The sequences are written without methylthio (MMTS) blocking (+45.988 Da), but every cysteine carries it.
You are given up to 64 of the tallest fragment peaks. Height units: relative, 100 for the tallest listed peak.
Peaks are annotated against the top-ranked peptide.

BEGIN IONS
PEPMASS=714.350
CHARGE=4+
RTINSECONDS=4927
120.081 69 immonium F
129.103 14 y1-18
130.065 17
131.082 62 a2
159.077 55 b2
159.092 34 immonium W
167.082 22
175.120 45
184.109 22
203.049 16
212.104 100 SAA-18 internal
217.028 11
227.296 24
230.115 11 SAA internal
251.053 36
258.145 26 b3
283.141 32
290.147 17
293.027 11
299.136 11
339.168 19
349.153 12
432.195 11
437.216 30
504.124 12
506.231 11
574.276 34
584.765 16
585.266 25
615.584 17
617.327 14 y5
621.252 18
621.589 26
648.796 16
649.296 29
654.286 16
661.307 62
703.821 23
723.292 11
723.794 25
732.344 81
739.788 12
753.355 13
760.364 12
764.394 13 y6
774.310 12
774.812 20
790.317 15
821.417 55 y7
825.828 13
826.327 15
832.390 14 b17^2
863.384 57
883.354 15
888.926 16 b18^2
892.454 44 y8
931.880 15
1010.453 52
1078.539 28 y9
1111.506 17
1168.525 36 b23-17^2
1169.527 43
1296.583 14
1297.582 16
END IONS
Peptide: SAVSAASSAVESHHDQVLWAGFDNLQK - strong
Modifications: none | Intensity explained: 35% | Cleavages seen: 8 of 26 | Observed mass: 2853.371 Da | Stretches of unproven order: S1-A2, S4-V17, D23-K27

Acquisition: The biological source of the sample is Arabidopsis thaliana. Conditions of this sample: strain: Col-0; material: seedlings, 7-day-old; extract: streptavidin pull-down of biotinylated proteins, on-bead trypsin digest. Protein cleavage by trypsin. Instrument used: Orbitrap Exploris 480. Fragmentation used: HCD.